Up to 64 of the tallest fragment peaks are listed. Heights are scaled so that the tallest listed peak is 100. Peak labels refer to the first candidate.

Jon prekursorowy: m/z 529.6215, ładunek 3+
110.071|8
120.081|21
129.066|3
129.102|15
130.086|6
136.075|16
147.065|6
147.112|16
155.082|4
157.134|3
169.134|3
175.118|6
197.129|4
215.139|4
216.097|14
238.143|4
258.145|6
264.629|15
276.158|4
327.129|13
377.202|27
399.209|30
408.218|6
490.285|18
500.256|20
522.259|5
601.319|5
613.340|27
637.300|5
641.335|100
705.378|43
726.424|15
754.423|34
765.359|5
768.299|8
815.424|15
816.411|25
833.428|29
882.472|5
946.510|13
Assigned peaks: y1-H2O 129.102 | y1-NH3 130.086 | y1 147.112 | int(LT-H2O) 197.129 | int(LT) 215.139 | int(QS) 216.097 | y2-H2O 258.145 | b4²⁺ 264.629 | y2 276.158 | y3 377.202 | b3 399.209 | y7-H2O²⁺ 408.218 | y4 490.285 | y5-NH3 601.319 | a5 613.340 | b5 641.335 | y6 705.378 | a6 726.424 | b6 754.423 | y7-H2O 815.424 | y7-NH3 816.411 | y7 833.428 | b7 882.472 | y8 946.510
Peptide: RNQELLQSQLTEK
ID confidence: 99%
PTMs: none; Elemental formula: C66H115N21O24; Calculated monoisotopic mass: 1585.8424 Da; Precursor mass error: +0.2 ppm; Share of listed intensity explained: 78%; Bond coverage: 9 of 12; Species: Homo sapiens; Precursor neutral mass: 1585.843 Da; Stretches of unproven order: R1-Q3, S8-Q9

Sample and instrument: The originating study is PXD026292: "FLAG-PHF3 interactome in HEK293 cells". Sampled organism(s): Homo sapiens. The peptides result from digestion with trypsin. The peptide ions were fragmented by HCD; the mass spectrometer was Q Exactive.